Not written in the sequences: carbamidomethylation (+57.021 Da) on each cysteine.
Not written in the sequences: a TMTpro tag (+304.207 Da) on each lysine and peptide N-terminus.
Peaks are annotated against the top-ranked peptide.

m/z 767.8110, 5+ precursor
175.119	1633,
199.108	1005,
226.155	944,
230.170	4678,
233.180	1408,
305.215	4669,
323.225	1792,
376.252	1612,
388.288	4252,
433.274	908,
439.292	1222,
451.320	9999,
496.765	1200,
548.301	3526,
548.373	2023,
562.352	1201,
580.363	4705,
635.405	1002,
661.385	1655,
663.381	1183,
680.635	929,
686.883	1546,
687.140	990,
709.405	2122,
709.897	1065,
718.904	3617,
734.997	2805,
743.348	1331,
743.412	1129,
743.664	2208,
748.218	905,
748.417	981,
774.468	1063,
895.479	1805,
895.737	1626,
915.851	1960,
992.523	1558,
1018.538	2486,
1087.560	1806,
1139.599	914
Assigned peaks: y_1 451.320; y_2 580.363; y_3 709.405; y_6 992.523; y_6(2+) 496.765; b_1 376.252; b_2 433.274; b_3 548.301; b_4 661.385; b_5 774.468; b_7 1018.538; y_2-18 562.352; y_4-18 748.417; b_8-98 1087.560; precursor-98(5+) 748.218; whole tag 305.215
Putative IDs:
- AGDLLEDS[Phospho]PKRPKEAENPEGEEK | very high
Mods: phosphorylation on S8
Molecular formula: C138[13C]28H273N34[15N]8O57P
Calculated mass: 3834.0195 Da
Precursor error: -0.2 ppm
Matched intensity: 48%
Cleavages seen: 10 of 22
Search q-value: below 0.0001
Source protein: Hepatoma-derived growth factor (HDGF, P51858)
Residues: 158-180

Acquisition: The sample analysed here came from Homo sapiens. The sample: material: cortical organoids. Protein digestion was performed with trypsin. The measurements used Orbitrap Fusion Lumos as the mass spectrometer and HCD for fragmentation.